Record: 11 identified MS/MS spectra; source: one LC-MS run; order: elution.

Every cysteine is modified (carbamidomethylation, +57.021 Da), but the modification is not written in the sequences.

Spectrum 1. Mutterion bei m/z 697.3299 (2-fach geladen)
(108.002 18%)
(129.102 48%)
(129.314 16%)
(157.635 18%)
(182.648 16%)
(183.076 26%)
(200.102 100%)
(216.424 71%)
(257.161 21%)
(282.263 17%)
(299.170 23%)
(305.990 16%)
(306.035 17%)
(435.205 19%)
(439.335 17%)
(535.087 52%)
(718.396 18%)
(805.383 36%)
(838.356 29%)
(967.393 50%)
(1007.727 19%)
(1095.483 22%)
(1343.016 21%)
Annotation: 435.205 [y3 +CQK], 838.356 [y7], 967.393 [y8 +E], 1095.483 [y9 +K], 200.102 [b2 +AQ], 299.170 [b3 +V], 129.102 [y1-H2O], 257.161 [y2-H2O], 183.076 [b2-NH3]
What it could be: {"AQVKETCAACQK": "strong, 90%"}

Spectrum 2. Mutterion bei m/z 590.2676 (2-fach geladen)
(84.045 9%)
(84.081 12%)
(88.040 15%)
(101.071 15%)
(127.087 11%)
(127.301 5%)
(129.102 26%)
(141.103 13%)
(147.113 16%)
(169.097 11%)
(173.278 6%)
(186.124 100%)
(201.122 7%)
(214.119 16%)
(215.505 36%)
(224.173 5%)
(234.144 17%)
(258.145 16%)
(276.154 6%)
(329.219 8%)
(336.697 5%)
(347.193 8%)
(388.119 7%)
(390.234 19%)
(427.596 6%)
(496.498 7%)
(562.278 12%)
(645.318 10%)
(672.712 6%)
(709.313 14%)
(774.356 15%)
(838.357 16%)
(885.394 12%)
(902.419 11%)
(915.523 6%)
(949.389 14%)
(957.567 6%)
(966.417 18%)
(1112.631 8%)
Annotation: 147.113 [y1 +K], 276.154 [y2 +E], 347.193 [y3 +A], 562.278 [y5 +SQ], 709.313 [y6 +M(ox)], 838.357 [y7 +E], 966.417 [y8 +Q], 214.119 [b2 +NV], 129.102 [y1-H2O], 258.145 [y2-H2O], 645.318 [y6-CH4SO], 774.356 [y7-CH4SO], 902.419 [y8-CH4SO], 949.389 [y8-NH3], 186.124 [a2], 84.045 [Imm-E-H2O], 84.081 [Imm-K-NH3], 101.071 [Imm-Q]
What it could be: {"NVQEM(ox)SQAEK": "very strong, 99%"}

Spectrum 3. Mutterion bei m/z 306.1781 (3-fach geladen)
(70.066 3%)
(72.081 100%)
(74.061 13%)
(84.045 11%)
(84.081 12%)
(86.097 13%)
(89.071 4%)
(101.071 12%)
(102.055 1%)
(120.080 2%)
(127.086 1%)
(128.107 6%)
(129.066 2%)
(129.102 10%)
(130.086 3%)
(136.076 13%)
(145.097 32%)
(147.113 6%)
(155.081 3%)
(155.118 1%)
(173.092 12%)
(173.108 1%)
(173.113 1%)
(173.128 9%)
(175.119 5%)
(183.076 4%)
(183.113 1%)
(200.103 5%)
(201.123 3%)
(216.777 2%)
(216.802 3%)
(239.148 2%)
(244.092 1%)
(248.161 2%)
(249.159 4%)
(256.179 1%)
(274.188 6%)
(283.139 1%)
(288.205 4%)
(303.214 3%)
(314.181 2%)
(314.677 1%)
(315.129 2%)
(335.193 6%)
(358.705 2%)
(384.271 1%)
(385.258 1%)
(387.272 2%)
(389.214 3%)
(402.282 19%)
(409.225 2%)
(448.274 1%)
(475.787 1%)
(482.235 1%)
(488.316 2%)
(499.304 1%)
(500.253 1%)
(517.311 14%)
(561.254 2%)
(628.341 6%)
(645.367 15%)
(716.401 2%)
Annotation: 147.113 [y1 +K], 74.061 [y1^2], 303.214 [y2 +R], 402.282 [y3 +V], 517.311 [y4 +D], 645.367 [y5 +Q], 716.401 [y6 +A], 358.705 [y6^2], 409.225 [y7^2 +T], 201.123 [b2 +VT], 129.102 [y1-H2O], 130.086 [y1-NH3], 384.271 [y3-H2O], 385.258 [y3-NH3], 499.304 [y4-H2O], 628.341 [y5-NH3], 314.181 [y5-H2O^2], 314.677 [y5-NH3^2], 183.113 [b2-H2O], 173.128 [a2], 145.097 [internal-TA-CO], 155.081 [internal-TA-H2O], 173.092 [internal-TA], 200.103 [internal-AQ], 244.092 [internal-QD], 315.129 [internal-AQD], 72.081 [Imm-V], 84.045 [Imm-Q-NH3], 84.081 [Imm-K-NH3], 101.071 [Imm-Q]
What it could be: {"VTAQDVRK": "very strong, 99%"}

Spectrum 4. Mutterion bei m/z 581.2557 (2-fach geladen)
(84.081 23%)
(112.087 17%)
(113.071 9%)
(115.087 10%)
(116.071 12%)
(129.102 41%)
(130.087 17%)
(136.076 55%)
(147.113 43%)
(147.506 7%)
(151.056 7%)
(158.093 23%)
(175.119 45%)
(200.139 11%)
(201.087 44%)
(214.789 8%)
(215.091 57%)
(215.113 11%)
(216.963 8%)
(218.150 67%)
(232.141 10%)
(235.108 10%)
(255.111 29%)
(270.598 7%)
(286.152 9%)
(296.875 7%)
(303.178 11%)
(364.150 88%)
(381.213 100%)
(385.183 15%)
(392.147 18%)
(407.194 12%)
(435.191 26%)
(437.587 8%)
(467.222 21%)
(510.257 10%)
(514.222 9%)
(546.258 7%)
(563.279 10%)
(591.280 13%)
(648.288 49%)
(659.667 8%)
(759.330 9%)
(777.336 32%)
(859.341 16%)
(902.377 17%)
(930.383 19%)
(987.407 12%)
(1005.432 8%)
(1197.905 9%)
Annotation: 175.119 [y1 +R], 232.141 [y2 +G], 303.178 [y3 +A], 648.288 [y7], 777.336 [y8 +E], 467.222 [y9^2 +R], 385.183 [b3 +(ac)-ADR], 514.222 [b4 +E], 859.341 [b8], 930.383 [b9 +A], 987.407 [b10 +G], 158.093 [y1-NH3], 215.113 [y2-NH3], 286.152 [y3-NH3], 759.330 [y8-H2O], 201.087 [a2], 902.377 [a9], 112.087 [Imm-R-NH3]
What it could be: {"(ac)-ADREGGCAAGR": "very strong, 99%"}

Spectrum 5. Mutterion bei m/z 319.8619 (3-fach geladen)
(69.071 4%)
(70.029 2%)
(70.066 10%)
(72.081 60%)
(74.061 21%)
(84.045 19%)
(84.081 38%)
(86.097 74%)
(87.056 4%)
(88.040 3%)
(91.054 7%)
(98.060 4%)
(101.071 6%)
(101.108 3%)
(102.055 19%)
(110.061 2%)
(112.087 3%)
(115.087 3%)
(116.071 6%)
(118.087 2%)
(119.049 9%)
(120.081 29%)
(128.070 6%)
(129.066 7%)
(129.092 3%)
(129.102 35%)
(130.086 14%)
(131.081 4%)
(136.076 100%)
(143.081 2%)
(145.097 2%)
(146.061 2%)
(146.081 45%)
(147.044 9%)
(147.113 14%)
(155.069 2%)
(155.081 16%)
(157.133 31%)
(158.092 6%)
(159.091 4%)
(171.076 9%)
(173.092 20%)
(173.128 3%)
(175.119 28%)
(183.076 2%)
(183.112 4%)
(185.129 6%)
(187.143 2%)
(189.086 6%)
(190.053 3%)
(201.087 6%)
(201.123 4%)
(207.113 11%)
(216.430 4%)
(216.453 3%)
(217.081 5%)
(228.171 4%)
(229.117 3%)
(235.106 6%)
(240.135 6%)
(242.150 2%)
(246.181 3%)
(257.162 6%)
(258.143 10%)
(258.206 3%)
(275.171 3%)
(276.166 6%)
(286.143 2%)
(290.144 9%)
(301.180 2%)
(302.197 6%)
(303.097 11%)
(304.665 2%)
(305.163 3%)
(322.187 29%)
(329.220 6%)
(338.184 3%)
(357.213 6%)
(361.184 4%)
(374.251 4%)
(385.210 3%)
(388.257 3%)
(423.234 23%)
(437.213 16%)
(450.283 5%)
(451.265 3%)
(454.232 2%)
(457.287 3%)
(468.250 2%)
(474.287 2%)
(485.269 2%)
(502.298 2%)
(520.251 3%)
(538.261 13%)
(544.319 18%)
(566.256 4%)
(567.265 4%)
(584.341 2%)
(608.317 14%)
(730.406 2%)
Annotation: 147.113 [y1 +K], 74.061 [y1^2], 275.171 [y2 +Q], 388.257 [y3 +L], 502.298 [y4 +N], 730.406 [y6 +EV], 228.171 [b2 +VK], 357.213 [b3 +E], 129.102 [y1-H2O], 130.086 [y1-NH3], 257.162 [y2-H2O], 258.143 [y2-NH3], 485.269 [y4-NH3], 584.341 [y5-NH3], 329.220 [a3], 72.081 [Imm-V], 84.045 [Imm-E-H2O], 84.081 [Imm-K-NH3], 86.097 [Imm-L/I], 87.056 [Imm-N], 101.071 [Imm-Q], 101.108 [Imm-K], 102.055 [Imm-E]
What it could be: {"VKEVNLQK": "very strong, 99%"}

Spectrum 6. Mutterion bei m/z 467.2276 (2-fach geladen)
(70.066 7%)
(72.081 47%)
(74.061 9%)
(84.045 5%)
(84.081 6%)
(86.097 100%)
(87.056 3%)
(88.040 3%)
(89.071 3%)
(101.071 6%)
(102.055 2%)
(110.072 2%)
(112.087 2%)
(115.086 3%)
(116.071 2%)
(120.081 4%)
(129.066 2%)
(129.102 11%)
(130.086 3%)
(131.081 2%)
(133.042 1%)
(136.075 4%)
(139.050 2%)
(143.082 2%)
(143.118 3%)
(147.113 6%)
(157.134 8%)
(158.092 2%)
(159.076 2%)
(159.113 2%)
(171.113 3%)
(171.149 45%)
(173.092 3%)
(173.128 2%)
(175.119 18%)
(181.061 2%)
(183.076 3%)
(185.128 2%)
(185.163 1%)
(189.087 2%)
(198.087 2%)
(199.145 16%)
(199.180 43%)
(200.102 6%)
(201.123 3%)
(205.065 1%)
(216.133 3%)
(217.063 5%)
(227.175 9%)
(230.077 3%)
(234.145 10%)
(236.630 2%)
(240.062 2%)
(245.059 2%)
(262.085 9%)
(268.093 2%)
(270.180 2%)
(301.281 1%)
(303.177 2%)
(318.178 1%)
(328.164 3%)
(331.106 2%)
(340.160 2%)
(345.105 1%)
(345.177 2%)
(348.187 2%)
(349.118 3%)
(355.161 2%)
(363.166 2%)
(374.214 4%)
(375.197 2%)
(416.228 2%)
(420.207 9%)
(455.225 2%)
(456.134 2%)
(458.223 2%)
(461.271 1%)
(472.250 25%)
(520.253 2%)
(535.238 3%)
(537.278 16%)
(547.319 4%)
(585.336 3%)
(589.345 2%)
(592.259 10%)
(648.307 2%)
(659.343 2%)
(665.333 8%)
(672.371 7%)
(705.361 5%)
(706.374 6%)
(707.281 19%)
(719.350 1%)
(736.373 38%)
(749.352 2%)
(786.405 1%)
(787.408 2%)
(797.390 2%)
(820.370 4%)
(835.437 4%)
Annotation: 175.119 [y1 +R], 375.197 [y3 +AE], 472.250 [y4 +P], 236.630 [y4^2], 585.336 [y5 +L], 672.371 [y6 +S], 786.405 [y7 +N], 262.085 [b2 +M(ox)N], 349.118 [b3 +S], 158.092 [y1-NH3], 455.225 [y4-NH3], 198.087 [b2-CH4SO], 245.059 [b2-NH3], 331.106 [b3-H2O], 458.223 [parent-H2O^2], 70.066 [Imm-P], 84.045 [Imm-E-H2O], 86.097 [Imm-L/I], 87.056 [Imm-N], 102.055 [Imm-E], 112.087 [Imm-R-NH3]
What it could be: {"M(ox)NSLPAER": "very strong, 99%"}
Looks chimeric with: VVAQYAQR (2+), giving 199.145 [b2], 270.180 [b3], 303.177 [y2], 374.214 [y3], 537.278 [y4], 665.333 [y5], 736.373 [y6], 835.437 [y7]

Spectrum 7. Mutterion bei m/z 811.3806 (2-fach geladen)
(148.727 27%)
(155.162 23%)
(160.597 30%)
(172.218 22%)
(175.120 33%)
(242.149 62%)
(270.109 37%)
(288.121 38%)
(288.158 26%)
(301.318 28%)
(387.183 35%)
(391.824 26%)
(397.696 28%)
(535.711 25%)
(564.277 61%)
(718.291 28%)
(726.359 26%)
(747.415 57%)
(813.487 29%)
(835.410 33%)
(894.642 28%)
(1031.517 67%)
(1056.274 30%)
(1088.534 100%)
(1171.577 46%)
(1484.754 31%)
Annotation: 175.120 [y1 +R], 564.277 [y4 +PEY], 835.410 [y7 +EAA], 1031.517 [y9 +PV], 1088.534 [y10 +G], 288.121 [b3 +ASE], 387.183 [b4 +V], 1171.577 [y11-CH4SO], 270.109 [b3-H2O]
What it could be: {"ASEVM(ox)GPVEAAPEYR": "very strong, 99%"}

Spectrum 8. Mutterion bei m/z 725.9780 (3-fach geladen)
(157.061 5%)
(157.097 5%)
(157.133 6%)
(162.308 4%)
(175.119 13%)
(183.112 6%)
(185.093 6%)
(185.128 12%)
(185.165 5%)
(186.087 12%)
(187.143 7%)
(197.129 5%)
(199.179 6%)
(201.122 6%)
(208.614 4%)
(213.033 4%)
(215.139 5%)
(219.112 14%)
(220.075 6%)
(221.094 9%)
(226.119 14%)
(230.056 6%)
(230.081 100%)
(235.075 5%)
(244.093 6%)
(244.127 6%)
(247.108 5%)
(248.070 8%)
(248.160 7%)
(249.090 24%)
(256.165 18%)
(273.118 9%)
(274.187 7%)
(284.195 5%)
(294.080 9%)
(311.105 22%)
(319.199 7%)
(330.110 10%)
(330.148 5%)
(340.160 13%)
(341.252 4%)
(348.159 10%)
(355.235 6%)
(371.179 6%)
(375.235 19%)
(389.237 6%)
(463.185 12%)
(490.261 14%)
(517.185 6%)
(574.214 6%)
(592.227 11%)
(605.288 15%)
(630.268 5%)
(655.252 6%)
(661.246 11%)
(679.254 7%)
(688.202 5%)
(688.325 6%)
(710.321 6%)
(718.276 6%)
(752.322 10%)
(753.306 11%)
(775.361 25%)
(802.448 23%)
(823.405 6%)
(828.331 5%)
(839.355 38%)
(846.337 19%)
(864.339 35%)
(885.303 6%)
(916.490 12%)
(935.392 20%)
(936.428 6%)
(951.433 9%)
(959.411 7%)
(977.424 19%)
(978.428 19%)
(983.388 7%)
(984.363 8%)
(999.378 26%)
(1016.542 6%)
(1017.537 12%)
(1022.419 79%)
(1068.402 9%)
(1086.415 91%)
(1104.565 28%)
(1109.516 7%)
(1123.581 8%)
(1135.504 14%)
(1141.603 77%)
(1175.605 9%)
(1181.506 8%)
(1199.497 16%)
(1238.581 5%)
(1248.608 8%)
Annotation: 175.119 [y1 +R], 274.187 [y2 +V], 375.235 [y3 +T], 490.261 [y4 +D], 605.288 [y5 +D], 752.322 [y6 +M(ox)], 839.355 [y7 +S], 999.378 [y8 +C], 1086.415 [y9 +S], 1199.497 [y10 +I], 249.090 [b2 +M(ox)T], 348.159 [b3 +V], 463.185 [b4 +D], 592.227 [b5 +E], 679.254 [b6 +S], 864.339 [b8 +GQ], 977.424 [b9 +L], 688.325 [y6-CH4SO], 775.361 [y7-CH4SO], 935.392 [y8-CH4SO], 1022.419 [y9-CH4SO], 1068.402 [y9-H2O], 1135.504 [y10-CH4SO], 185.093 [b2-CH4SO], 330.148 [b3-H2O], 574.214 [b5-H2O], 661.246 [b6-H2O], 718.276 [b7-H2O], 959.411 [b9-H2O], 221.094 [a2], 273.118 [internal-SGQ], 355.235 [internal-QLI], 978.428 [b9+i]
What it could be: {"M(ox)TVDESGQLISCSM(ox)DDTVR": "very strong, 99%"}

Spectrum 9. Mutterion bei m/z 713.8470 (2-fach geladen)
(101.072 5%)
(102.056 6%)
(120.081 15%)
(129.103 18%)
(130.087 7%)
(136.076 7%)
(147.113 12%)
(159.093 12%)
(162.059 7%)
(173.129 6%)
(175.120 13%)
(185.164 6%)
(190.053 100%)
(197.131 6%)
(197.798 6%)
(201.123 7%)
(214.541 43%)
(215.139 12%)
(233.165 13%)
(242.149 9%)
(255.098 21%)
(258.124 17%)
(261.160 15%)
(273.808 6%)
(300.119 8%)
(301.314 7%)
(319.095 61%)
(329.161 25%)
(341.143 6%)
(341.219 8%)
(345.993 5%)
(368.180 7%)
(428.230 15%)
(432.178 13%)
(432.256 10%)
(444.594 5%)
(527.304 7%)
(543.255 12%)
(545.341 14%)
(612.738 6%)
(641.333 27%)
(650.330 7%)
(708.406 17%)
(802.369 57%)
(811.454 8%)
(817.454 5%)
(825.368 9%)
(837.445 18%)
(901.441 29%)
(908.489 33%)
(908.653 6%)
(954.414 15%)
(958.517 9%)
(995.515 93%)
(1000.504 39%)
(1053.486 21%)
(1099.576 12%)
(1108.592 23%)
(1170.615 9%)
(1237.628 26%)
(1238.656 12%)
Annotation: 147.113 [y1 +K], 432.256 [y3 +RE], 545.341 [y4 +L], 708.406 [y5 +Y], 837.445 [y6 +E], 908.489 [y7 +A], 995.515 [y8 +S], 1108.592 [y9 +L], 1237.628 [y10 +E], 190.053 [b1 +(ac)-M(ox)], 319.095 [b2 +E], 432.178 [b3 +L], 129.103 [y1-H2O], 130.087 [y1-NH3], 255.098 [b2-CH4SO], 368.180 [b3-CH4SO], 162.059 [a1], 173.129 [internal-LS-CO], 201.123 [internal-LS], 102.056 [Imm-E], 136.076 [Imm-Y]
What it could be: {"(ac)-M(ox)ELSAEYLREK": "very strong, 99%"}

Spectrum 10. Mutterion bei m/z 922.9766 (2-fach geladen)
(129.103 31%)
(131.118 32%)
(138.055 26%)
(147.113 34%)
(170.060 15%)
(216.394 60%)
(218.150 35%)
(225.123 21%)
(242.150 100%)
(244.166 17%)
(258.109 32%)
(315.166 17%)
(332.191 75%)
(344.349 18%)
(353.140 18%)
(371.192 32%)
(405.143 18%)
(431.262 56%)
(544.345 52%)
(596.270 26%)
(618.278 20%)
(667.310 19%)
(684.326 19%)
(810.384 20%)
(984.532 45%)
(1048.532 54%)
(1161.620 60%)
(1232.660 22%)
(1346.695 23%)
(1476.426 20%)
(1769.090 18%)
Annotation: 147.113 [y1 +K], 218.150 [y2 +A], 332.191 [y3 +N], 431.262 [y4 +V], 544.345 [y5 +I], 1048.532 [y9], 1161.620 [y10 +I], 1232.660 [y11 +A], 1346.695 [y12 +N], 242.150 [b2 +LQ], 371.192 [b3 +E], 684.326 [b6 +QNA], 129.103 [y1-H2O], 315.166 [y3-NH3], 984.532 [y9-CH4SO], 225.123 [b2-NH3], 596.270 [b5-NH3], 667.310 [b6-NH3], 258.109 [internal-QE]
What it could be: {"LQEQNAIDM(ox)EIIVNAK": "very strong, 99%"}

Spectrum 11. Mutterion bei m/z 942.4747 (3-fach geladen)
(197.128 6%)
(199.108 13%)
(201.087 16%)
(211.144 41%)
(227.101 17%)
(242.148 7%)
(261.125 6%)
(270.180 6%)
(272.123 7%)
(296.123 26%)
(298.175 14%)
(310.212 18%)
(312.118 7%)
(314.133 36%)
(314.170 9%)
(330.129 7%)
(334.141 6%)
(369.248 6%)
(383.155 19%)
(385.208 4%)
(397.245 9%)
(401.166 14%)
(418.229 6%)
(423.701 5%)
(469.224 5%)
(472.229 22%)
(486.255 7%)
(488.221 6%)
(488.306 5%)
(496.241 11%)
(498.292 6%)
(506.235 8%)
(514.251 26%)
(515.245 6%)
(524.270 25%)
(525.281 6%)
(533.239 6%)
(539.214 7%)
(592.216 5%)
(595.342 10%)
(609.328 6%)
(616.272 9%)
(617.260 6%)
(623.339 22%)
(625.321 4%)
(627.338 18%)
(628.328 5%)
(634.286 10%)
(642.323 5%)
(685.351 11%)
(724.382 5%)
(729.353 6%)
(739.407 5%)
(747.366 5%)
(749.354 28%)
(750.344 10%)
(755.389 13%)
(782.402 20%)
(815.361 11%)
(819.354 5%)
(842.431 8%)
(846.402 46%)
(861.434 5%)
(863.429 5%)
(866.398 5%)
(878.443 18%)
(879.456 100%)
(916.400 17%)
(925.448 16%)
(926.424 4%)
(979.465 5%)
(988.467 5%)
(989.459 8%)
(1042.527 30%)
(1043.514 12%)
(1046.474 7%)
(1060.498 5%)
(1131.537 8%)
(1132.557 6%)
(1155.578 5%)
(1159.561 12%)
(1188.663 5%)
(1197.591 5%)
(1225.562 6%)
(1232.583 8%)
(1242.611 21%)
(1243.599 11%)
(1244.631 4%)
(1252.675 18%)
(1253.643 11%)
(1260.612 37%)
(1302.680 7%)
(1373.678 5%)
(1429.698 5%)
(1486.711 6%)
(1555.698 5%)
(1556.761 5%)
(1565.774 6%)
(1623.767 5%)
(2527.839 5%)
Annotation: 418.229 [y4], 749.354 [y7 +PM(ox)S], 846.402 [y8 +P], 423.701 [y8^2], 472.229 [y9^2 +P], 1042.527 [y10 +V], 1252.675 [y12 +PI], 1565.774 [y15 +PES], 201.087 [b2 +EA], 330.129 [b3 +E], 401.166 [b4 +A], 514.251 [b5 +L], 627.338 [b6 +L], 755.389 [b7 +Q], 842.431 [b8 +S], 989.459 [b9 +M(ox)], 1046.474 [b10 +G], 1159.561 [b11 +L], 1260.612 [b12 +T], 1486.711 [b14 +PE], 634.286 [y6-H2O], 685.351 [y7-CH4SO], 782.402 [y8-CH4SO], 879.456 [y9-CH4SO], 925.448 [y9-H2O], 926.424 [y9-NH3], 1188.663 [y12-CH4SO], 312.118 [b3-H2O], 383.155 [b4-H2O], 496.241 [b5-H2O], 609.328 [b6-H2O], 1242.611 [b12-H2O], 1243.599 [b12-NH3], 486.255 [a5], 272.123 [internal-AEA], 296.123 [internal-PES-H2O], 298.175 [internal-SPI], 310.212 [internal-PIV], 314.133 [internal-PES], 314.170 [internal-EAL], 385.208 [internal-AEAL], 397.245 [internal-SPIV], 524.270 [internal-PESPI], 623.339 [internal-PESPIV]
What it could be: {"EAEALLQSM(ox)GLTPESPIVPPPM(ox)SPSSK": "strong, 90%"}

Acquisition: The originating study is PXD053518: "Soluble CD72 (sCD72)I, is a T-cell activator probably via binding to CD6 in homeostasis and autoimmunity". The origin of the sample is Homo sapiens. Sample conditions: material: activated CD4+ T cells; clinical group: healthy; extract: anti-V5 immunoprecipitation, in-gel tryptic digest. The proteins had been digested by trypsin. The fragmentation method was HCD, and the measurements were made on Q Exactive HF.